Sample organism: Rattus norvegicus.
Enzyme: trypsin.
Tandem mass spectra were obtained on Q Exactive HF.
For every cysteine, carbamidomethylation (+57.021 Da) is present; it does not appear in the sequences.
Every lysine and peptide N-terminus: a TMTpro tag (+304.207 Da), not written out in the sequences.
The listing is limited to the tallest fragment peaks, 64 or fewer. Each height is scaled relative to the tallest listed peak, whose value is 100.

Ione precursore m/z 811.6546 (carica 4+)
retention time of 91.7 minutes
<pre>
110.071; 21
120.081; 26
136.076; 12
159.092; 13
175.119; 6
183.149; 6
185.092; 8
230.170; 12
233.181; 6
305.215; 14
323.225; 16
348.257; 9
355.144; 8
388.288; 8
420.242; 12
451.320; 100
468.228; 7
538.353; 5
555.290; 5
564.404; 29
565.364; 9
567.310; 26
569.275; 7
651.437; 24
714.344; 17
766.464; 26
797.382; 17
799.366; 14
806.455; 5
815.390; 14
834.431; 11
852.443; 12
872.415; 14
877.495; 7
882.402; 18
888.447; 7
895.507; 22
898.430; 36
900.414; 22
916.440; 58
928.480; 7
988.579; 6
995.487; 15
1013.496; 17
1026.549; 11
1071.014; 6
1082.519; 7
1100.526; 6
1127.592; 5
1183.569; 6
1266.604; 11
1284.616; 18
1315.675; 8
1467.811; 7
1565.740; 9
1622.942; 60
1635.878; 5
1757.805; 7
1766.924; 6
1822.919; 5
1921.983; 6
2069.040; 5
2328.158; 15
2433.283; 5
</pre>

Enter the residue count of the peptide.
A total of 23 residues.

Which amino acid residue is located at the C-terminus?
Lysine, i.e. K.

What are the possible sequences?
DFM[Oxidation]TTPPCITTETISTTMEN[Deamidated]SLK (99%)

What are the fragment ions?
451.320 = y1+, 916.440 = b5+, 898.430 = b5-H2O+, 564.404 = y2+, 567.310 = b2+, 120.081 = imm. F, 766.464 = y4+, 651.437 = y3+, 895.507 = y5+, 1013.496 = b6+, 797.382 = b4-H2O+, 714.344 = b3+, 995.487 = b6-H2O+, 2328.158 = y18+, 815.390 = b4+, 305.215 = cleaved tag, 852.443 = b5-CH4SO+, 420.242 = b1+, 1026.549 = y6+, 1315.675 = y9+, 355.144 = internal PPC, 877.495 = y5-H2O+, 569.275 = internal PPCIT, 888.447 = a5+, 468.228 = internal PPCI, 1127.592 = y7+, 555.290 = y7-H2O++

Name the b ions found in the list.
b1, b2, b3, b4, b5 and b6.

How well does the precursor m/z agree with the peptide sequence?
Calculated m/z 811.6546 implies an error of 0.0 ppm.